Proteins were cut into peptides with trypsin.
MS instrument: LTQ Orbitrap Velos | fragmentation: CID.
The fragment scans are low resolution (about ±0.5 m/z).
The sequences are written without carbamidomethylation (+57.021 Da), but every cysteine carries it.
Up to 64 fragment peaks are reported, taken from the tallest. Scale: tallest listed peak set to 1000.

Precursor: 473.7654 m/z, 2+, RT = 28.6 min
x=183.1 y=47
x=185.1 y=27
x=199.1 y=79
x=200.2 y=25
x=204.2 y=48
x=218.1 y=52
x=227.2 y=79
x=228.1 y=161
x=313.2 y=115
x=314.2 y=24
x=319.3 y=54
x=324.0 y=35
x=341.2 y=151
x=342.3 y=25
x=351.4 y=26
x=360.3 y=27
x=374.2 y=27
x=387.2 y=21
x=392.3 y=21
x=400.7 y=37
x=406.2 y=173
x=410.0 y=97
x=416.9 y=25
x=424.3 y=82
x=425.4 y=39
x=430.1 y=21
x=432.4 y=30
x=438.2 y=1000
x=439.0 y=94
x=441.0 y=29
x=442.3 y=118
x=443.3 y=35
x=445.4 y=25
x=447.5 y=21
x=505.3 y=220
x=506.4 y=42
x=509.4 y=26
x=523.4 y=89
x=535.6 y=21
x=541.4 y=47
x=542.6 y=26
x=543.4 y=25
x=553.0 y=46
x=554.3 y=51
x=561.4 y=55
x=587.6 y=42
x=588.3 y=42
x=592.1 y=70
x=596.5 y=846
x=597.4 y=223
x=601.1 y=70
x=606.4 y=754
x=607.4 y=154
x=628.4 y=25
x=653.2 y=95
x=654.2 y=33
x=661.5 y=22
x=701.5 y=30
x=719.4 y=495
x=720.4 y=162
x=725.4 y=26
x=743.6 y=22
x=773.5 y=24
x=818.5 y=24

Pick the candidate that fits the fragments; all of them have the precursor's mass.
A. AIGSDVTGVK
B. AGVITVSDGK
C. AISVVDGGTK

B fits best. Matched b and y ion counts: 4 for A, 16 for B and 2 for C.

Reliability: 99%
What each peak is: 204.2 -> y2+; 319.3 -> y3+; 406.2 -> y4+; 505.3 -> y5+; 606.4 -> y6+; 719.4 -> y7+; 818.5 -> y8+; 410.0 -> y8++; 438.2 -> y9++; 228.1 -> b3+; 341.2 -> b4+; 442.3 -> b5+; 541.4 -> b6+; 628.4 -> b7+; 743.6 -> b8+; 588.3 -> y6-H2O+; 701.5 -> y7-H2O+; 424.3 -> b5-H2O+; 523.4 -> b6-H2O+; 725.4 -> b8-H2O+; 313.2 -> a4+; 443.3 -> b5+ isotope; 506.4 -> y5+ isotope; 607.4 -> y6+ isotope; 720.4 -> y7+ isotope